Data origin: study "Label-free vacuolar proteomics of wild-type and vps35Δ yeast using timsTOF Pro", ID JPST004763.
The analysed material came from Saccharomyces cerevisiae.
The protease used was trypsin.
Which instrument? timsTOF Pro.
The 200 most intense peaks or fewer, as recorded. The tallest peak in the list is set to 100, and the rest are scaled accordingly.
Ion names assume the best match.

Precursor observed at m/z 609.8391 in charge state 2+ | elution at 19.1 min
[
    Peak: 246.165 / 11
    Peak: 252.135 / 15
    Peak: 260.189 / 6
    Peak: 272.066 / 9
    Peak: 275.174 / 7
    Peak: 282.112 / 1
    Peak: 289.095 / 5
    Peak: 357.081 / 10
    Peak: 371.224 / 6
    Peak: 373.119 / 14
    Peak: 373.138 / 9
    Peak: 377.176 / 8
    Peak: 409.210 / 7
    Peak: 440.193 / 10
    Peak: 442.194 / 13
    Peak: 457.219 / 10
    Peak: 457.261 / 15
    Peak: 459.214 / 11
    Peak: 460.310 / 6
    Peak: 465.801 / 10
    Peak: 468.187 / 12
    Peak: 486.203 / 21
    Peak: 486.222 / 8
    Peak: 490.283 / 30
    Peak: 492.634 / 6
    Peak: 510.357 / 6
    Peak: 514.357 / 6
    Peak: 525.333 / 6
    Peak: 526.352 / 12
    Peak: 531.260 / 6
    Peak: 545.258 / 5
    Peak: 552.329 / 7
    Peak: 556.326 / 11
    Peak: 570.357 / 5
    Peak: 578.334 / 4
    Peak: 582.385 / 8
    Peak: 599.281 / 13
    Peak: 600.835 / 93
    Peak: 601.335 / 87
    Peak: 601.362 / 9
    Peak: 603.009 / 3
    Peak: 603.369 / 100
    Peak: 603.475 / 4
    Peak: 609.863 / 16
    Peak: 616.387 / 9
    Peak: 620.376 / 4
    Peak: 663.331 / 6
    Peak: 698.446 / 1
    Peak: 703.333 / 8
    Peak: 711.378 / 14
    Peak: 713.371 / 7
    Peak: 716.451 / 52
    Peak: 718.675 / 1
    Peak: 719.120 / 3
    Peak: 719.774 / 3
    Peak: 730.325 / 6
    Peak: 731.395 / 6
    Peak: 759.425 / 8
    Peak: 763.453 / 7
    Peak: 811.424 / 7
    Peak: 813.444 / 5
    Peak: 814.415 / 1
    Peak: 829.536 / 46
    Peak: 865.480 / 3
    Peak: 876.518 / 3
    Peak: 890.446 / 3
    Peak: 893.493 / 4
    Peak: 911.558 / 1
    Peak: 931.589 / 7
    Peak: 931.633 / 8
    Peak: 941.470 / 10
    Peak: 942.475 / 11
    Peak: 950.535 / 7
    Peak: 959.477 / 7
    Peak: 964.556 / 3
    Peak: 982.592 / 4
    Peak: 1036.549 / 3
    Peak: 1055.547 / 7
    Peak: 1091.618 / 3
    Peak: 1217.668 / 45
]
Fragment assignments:
y4 490.283
y5 +L 603.369
y6 +L 716.451
y7 +L 829.536
y8^2+ +T 465.801
b2 +QC[Carbamidomethyl] 289.095
b8 959.477
y3-H2O 371.224
y6-H2O 698.446
b2-NH3 272.066
b3-NH3 373.119
b4-NH3 486.203
b5-NH3 599.281
b6-H2O 711.378
b8-H2O 941.470
b9-NH3 1055.547
precursor-H2O^2+ 600.835
LLTE internal 457.261
precursor-H2O^2+ M+1 601.335
b8-H2O M+1 942.475
Candidate sequences: {"QC[Carbamidomethyl]TLLLTELK": "99%"}
Modified residues: carbamidomethylation on C2 | Theoretical neutral mass: 1217.6690 Da | Backbone bonds with an ion: 6 of 9 | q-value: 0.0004 | Protein match: AP-1 complex subunit beta-1 (APL2, P36000) | Precursor neutral mass: 1217.664 Da | Order taken from the database: Q1-C2, T7-E8, L9-K10